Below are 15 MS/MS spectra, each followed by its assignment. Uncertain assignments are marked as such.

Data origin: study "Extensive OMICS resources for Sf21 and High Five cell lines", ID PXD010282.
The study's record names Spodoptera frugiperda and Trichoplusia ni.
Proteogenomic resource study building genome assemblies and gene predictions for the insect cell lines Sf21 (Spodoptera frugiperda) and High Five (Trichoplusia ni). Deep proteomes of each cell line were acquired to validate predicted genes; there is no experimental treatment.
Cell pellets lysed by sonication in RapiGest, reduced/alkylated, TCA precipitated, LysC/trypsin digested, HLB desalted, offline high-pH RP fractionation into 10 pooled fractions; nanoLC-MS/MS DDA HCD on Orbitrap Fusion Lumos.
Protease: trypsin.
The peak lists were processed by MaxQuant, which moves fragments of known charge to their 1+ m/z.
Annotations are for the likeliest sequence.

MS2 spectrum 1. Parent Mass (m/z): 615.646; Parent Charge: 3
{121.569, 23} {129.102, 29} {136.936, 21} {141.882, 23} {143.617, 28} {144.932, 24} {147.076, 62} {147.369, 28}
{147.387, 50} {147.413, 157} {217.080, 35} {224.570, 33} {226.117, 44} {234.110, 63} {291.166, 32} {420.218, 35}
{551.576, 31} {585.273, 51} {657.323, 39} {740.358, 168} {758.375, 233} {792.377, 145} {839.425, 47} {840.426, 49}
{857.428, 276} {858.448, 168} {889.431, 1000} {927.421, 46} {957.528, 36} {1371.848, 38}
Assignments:
291.166 → y3
792.377 → y8
889.431 → y9
657.323 → b7
758.375 → b8
857.428 → b9
129.102 → y1-H2O
226.117 → b2-H2O
740.358 → b8-H2O
839.425 → b9-H2O
840.426 → b9-NH3
420.218 → b9-H2O++
Putative peptide: KN[Deamidated]GVEGATVVPDGETVGSK - 0.75

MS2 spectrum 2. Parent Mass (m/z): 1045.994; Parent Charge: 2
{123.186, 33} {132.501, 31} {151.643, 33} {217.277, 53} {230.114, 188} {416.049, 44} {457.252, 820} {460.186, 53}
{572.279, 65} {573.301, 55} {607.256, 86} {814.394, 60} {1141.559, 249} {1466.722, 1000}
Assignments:
457.252 → y4
572.279 → y5
1141.559 → y11
1466.722 → y14
230.114 → b2
460.186 → b4-H2O
607.256 → b5-H2O
Putative peptide: TQM[Oxidation]TFPEVGQAALEN[Deamidated]GPQR - 0.90
Modifications: oxidation on M3 and deamidation on N15
Molecular formula: C88H139N25O32S
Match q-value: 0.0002
Source protein: Proton-coupled amino acid transporter-like protein pathetic isoform X1 (LOC113494023, A0A7E5VIC7)
Protein's organism: Trichoplusia ni

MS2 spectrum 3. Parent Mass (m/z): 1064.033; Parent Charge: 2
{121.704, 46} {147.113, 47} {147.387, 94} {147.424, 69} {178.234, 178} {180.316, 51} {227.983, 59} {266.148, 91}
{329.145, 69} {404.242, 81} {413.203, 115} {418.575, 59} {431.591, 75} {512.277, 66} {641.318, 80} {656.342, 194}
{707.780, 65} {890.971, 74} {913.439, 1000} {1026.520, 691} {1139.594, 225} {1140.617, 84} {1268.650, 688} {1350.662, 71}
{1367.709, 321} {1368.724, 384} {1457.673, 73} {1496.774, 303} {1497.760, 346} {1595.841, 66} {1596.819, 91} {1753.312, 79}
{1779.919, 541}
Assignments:
147.113 → y1
656.342 → y6
913.439 → y9
1026.520 → y10
1139.594 → y11
1268.650 → y12
1367.709 → y13
1496.774 → y14
1595.841 → y15
1779.919 → y17
329.145 → b4-H2O
413.203 → int PSVE
641.318 → int PSVEVE
1368.724 → y13 13C
Putative peptide: GTTSPSVEVEIIGAEHDSGIK at M+1 - 0.99
Modifications: none
Molecular formula: C90H148N24O35
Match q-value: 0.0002
Source protein: 1-phosphatidylinositol 4,5-bisphosphate phosphodiesterase gamma (LOC113505041, A0A7E5WSW5)
Protein's organism: Trichoplusia ni

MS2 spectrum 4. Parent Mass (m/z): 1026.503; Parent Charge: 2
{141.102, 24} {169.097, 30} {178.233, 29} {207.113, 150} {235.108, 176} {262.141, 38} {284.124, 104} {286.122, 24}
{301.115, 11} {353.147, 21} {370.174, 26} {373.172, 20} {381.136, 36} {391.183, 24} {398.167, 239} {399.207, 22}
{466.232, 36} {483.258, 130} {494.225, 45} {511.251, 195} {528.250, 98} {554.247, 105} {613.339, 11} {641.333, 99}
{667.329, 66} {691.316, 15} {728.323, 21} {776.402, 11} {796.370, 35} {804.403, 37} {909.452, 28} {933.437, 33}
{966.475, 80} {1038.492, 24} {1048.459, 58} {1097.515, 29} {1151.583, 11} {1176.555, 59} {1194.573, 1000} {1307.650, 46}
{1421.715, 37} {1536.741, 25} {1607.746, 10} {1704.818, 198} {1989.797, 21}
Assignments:
262.141 → y2
391.183 → y3
554.247 → y4
667.329 → y5
796.370 → y6
909.452 → y7
966.475 → y8
1097.515 → y9
1194.573 → y10
1307.650 → y11
1421.715 → y12
1536.741 → y13
1607.746 → y14
1704.818 → y15
235.108 → b2
373.172 → y3-H2O
1176.555 → y10-H2O
728.323 → b7-NH3
207.113 → a2
141.102 → int PA-CO
169.097 → int PA
284.124 → int PAN[Deamidated]
286.122 → int PMG
301.115 → int AN[Deamidated]N
398.167 → int PAN[Deamidated]N
399.207 → int IPMG
511.251 → int PAN[Deamidated]NI
528.250 → int PMGLE
641.333 → int PMGLEI
Putative peptide: SFIPAN[Deamidated]NIPMGLEIYEDK - 0.85; or SFIPANN[Deamidated]IPMGLEIYEDK - 0.15
Too few site-determining ions to place the modification firmly.
Modifications: deamidation on N6
Molecular formula: C93H142N20O30S
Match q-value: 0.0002
Source protein: Protein yellow (LOC113498622, A0A7E5W1J7)
Protein's organism: Trichoplusia ni

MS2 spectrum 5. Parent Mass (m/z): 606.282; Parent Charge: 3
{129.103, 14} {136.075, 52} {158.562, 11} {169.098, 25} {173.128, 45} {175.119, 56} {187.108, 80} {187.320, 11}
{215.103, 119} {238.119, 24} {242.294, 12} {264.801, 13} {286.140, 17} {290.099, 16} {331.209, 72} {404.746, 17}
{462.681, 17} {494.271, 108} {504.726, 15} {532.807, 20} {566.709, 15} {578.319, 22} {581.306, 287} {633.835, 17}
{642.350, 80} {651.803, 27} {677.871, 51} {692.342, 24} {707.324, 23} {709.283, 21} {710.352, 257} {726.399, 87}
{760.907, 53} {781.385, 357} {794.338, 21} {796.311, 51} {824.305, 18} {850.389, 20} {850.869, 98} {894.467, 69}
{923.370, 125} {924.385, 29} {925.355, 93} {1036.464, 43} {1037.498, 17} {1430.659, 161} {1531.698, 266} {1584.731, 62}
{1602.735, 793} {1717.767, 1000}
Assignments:
175.119 → y1
331.209 → y3
494.271 → y4
581.306 → y5
710.352 → y6
781.385 → y7
894.467 → y8
651.803 → y11++
1430.659 → y12
1531.698 → y13
1602.735 → y14
1717.767 → y15
215.103 → b2
286.140 → b3
794.338 → b7
923.370 → b8
1036.464 → b9
692.342 → y6-H2O
707.324 → y12-NH3++
1584.731 → y14-H2O
850.389 → y15-H2O++
850.869 → y15-NH3++
187.108 → a2
136.075 → immonium Y
Putative peptide: VDATQEQELAESYGVR with a sodium ion in place of a proton (+21.982 Da); the site is not settled - 0.90

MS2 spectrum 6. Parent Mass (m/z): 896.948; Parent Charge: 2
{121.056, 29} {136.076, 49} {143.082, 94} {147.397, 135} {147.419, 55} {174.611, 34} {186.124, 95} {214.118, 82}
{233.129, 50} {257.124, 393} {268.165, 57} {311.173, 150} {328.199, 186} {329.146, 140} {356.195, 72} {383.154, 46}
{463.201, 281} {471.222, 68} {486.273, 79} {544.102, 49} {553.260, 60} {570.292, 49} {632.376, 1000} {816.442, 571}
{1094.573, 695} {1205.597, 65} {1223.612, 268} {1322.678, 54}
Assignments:
632.376 → y6
1094.573 → y9
1223.612 → y10
1322.678 → y11
143.082 → b2
257.124 → b3
356.195 → b4
471.222 → b5
570.292 → b6
1205.597 → y10-H2O
553.260 → b6-NH3
328.199 → a4
186.124 → int NV-CO
214.118 → int NV
268.165 → int PGL
329.146 → int NVD
463.201 → int PYW[Oxidation]
486.273 → int PGLFA
136.076 → immonium Y
Putative peptide: AANVDVEPYW[Oxidation]PGLFAK - 0.30; or AANVDVEP[Oxidation]YWPGLFAK - 0.05
Too few site-determining ions to place the modification firmly.

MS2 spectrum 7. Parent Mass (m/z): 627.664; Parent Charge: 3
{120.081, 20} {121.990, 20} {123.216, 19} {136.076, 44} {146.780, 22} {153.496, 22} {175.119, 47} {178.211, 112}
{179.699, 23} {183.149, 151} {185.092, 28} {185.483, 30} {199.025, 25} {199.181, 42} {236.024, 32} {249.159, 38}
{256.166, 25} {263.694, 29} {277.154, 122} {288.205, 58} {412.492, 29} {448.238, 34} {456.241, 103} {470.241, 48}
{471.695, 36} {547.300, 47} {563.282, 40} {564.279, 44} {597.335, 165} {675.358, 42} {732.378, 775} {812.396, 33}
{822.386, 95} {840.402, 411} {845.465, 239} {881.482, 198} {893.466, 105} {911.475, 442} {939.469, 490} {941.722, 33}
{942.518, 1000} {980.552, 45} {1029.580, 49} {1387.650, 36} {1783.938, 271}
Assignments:
175.119 → y1
547.300 → y4
675.358 → y5
732.378 → y6
845.465 → y7
942.518 → y8
1783.938 → y15
840.402 → b7
939.469 → b8
470.241 → b8++
822.386 → b7-H2O
911.475 → a8
Putative peptide: PW[Oxidation]ERPASVPIGQVWSR - 0.50; or PWERP[Oxidation]ASVPIGQVWSR - 0.10; or P[Oxidation]WERPASVPIGQVWSR - 0.10
Too few site-determining ions to place the modification firmly.

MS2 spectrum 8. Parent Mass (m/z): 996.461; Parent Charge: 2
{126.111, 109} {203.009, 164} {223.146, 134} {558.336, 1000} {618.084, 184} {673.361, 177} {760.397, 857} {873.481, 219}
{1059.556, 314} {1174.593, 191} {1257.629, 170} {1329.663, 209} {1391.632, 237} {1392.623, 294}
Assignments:
558.336 → y5
673.361 → y6
760.397 → y7
873.481 → y8
1059.556 → y9
1174.593 → y10
1257.629 → y11-CH4SO
Putative peptide: GEGLDQAM[Oxidation]DWLSN[Deamidated]ALQAR - 0.90
Modifications: oxidation on M8 and deamidation on N13
Molecular formula: C83H130N24O31S
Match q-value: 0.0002
Source protein: ADP-ribosylation factor-like protein 1 (LOC118263374, A0A9R0CW47)
Protein's organism: Spodoptera frugiperda

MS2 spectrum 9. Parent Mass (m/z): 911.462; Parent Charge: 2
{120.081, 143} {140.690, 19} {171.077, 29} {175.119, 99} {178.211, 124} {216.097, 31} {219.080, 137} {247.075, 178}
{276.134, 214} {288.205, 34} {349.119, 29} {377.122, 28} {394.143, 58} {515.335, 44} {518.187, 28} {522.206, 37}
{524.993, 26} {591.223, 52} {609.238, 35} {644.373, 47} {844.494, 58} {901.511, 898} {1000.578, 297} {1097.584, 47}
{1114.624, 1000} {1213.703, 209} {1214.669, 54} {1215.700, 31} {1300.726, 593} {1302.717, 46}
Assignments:
175.119 → y1
288.205 → y2
515.335 → y4
644.373 → y5
844.494 → y7
901.511 → y8
1000.578 → y9
1114.624 → y10
1213.703 → y11
1300.726 → y12
247.075 → b2
394.143 → b3
522.206 → b4
609.238 → b5
1097.584 → y10-NH3
377.122 → b3-NH3
591.223 → b5-H2O
219.080 → a2
216.097 → int QS
276.134 → int FQ
120.081 → immonium F
Putative peptide: N[Deamidated]MFQSVNVGSLEQVIR - 0.98
Modifications: deamidation on N1
Molecular formula: C78H128N22O26S
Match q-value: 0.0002

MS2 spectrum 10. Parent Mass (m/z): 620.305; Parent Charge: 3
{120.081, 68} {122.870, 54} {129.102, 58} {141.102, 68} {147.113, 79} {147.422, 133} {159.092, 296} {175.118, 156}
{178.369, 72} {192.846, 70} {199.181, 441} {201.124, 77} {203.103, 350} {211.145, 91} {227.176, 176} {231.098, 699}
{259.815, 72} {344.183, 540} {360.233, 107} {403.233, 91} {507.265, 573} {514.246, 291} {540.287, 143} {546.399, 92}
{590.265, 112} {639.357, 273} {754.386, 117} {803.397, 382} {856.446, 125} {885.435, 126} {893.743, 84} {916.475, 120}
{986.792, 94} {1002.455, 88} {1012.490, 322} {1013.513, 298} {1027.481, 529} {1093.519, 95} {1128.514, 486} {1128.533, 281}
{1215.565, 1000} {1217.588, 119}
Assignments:
175.118 → y1
403.233 → y3
540.287 → y4
639.357 → y5
754.386 → y6
1027.481 → y9
514.246 → y9++
1128.533 → y10
1215.565 → y11
231.098 → b2
344.183 → b3
203.103 → a2
199.181 → int LL-CO
227.176 → int LL
159.092 → immonium W
Putative peptide: TELLWSTGDTDVHVER at M+1 - 0.99
Modifications: none
Molecular formula: C80H124N22O29
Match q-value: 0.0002
Source protein: Mid1-interacting protein 1A (LOC113496545, A0A7E5VTL5)
Protein's organism: Trichoplusia ni

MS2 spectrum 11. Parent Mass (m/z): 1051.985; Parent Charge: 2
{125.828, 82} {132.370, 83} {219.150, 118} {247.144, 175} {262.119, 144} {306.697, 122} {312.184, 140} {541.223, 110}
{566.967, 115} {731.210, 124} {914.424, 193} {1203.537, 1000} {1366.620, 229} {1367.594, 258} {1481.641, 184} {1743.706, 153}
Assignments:
1203.537 → y10
1366.620 → y11
1481.641 → y12
247.144 → b2
219.150 → a2
262.119 → int NF
Putative peptide: FVINFDYPSNSEDYVHR at M+1 - 0.90
Modifications: none
Molecular formula: C96H132N24O30
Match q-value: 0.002

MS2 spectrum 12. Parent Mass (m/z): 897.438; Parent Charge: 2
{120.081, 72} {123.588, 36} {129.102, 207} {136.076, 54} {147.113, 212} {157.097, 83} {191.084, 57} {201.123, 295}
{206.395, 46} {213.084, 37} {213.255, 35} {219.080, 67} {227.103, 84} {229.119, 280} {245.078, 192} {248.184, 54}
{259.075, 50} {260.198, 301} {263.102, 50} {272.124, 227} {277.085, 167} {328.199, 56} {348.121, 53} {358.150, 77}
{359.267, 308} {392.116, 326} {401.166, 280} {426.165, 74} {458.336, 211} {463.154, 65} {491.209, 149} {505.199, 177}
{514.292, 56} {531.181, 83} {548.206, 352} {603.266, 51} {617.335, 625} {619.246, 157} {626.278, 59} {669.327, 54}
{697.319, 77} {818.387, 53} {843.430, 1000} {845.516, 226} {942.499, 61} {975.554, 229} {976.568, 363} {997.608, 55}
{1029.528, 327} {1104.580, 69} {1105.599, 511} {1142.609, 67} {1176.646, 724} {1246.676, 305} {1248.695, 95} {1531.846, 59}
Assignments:
147.113 → y1
260.198 → y2
359.267 → y3
458.336 → y4
975.554 → y9
1246.676 → y12
157.097 → b1
272.124 → b2
401.166 → b3
548.206 → b4
619.246 → b5
626.278 → b6-CH4SO
129.102 → a1
348.121 → int EM[Oxidation]A
392.116 → int DEM[Oxidation]
463.154 → int DEM[Oxidation]A
Putative peptide: [Carbamyl]-LDEM[Oxidation]AAEMADSIVVLK - 0.90
Modifications: carbamylation on the N-terminus and oxidation on M4
Molecular formula: C75H128N18O28S2
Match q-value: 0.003

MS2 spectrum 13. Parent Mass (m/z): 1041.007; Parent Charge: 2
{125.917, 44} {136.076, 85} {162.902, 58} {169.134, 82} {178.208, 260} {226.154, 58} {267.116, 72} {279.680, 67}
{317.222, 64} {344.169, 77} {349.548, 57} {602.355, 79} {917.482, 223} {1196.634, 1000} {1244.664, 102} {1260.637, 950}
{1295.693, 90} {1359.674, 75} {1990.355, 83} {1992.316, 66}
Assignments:
317.222 → y3
602.355 → y6
917.482 → y8
1260.637 → y11
1196.634 → y11-CH4SO
267.116 → a2
344.169 → int VPM[Oxidation]
136.076 → immonium Y
Putative peptide: YMSSGPVVPM[Oxidation]VWEGLN[Deamidated]AVK - 0.80; or YMSSGPVVP[Oxidation]MVWEGLN[Deamidated]AVK - 0.05
Too few site-determining ions to place the modification firmly.

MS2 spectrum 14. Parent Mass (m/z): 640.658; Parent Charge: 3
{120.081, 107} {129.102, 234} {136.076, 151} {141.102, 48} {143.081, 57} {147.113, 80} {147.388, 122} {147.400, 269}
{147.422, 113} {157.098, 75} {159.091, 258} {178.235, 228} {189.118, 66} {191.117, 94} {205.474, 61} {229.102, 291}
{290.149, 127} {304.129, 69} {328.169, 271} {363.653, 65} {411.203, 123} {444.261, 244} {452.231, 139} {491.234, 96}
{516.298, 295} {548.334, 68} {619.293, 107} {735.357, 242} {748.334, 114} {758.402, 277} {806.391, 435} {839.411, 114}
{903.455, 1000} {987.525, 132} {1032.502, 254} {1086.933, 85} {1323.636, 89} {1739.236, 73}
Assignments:
147.113 → y1
735.357 → y6
806.391 → y7
903.455 → y8
452.231 → y8++
1032.502 → y9
1323.636 → y11
157.098 → b2
444.261 → y3-H2O
129.102 → a2
143.081 → int AA
229.102 → int PM
328.169 → int PMV
491.234 → int PMVY
619.293 → int PMVYQ
748.334 → int PMVYQE
136.076 → immonium Y
159.091 → immonium W
Putative peptide: GVLPMVYQEPAASDW[Oxidation]LK - 0.35

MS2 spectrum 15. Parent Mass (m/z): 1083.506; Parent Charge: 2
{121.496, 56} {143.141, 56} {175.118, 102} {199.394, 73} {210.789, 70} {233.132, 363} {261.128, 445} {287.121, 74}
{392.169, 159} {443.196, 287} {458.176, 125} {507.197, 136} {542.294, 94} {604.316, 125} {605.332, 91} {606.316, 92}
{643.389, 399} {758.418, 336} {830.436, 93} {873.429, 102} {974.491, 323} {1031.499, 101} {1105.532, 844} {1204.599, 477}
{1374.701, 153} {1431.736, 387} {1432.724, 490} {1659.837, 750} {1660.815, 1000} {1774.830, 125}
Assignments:
175.118 → y1
643.389 → y6
758.418 → y7
873.429 → y8
974.491 → y9
1105.532 → y10
1204.599 → y11
1374.701 → y13
1431.736 → y14
1659.837 → y16
1774.830 → y17
261.128 → b2
392.169 → b3
507.197 → b4
443.196 → b4-CH4SO
233.132 → a2
Putative peptide: M[Oxidation]LMDPMGGIVMTN[Deamidated]DGNAILR - 0.95
Modifications: oxidation on M1 and deamidation on N13
Molecular formula: C89H152N24O30S4
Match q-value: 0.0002